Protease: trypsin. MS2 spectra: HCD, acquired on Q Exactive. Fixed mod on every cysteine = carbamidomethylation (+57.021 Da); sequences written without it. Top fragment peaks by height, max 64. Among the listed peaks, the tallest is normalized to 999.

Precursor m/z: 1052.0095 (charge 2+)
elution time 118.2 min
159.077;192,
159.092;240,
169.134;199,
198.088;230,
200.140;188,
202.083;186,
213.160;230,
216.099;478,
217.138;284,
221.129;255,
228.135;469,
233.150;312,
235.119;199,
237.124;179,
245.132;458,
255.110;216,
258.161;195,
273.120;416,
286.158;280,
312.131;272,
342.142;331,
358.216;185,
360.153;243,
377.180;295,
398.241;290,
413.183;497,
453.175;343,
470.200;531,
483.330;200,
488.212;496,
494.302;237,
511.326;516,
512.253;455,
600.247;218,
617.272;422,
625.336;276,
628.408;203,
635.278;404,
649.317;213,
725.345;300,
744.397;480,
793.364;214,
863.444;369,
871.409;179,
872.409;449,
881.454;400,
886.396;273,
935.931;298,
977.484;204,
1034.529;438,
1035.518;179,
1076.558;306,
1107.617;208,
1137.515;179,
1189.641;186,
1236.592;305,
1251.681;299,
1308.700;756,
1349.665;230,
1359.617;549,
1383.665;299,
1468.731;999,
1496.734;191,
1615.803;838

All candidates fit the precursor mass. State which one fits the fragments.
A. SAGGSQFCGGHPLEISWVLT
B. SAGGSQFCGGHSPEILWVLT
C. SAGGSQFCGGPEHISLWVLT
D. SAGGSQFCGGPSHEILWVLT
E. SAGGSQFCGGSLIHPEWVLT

Candidate E, SAGGSQFCGGSLIHPEWVLT. Per candidate, the matched b and y ions number 14 for A, 14 for B, 14 for C, 14 for D and 18 for E.

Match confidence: secure, 99%
Peaks accounted for: y13 = 1468.731; y14 = 1615.803; y12 = 1308.700; b14 = 1359.617; b6-H2O = 470.200; int PEW = 413.183; b6 = 488.212; y6 = 744.397; b3 = 216.099; int PEWV = 512.253; b7-H2O = 617.272; b4 = 273.120; b7 = 635.278; y7 = 881.454; y7-H2O = 863.444; b5-H2O = 342.142; y2 = 233.150; y11 = 1251.681; b18^2 = 935.931; int WV = 286.158; int PEWVL = 625.336; b17^2 = 886.396; b5 = 360.153; W immonium = 159.092; int VL = 213.160; b3-H2O = 198.088; b4-H2O = 255.110; b16^2 = 793.364; y9 = 1107.617; int HP = 235.119; int WV-CO = 258.161; b2 = 159.077; int GGS = 202.083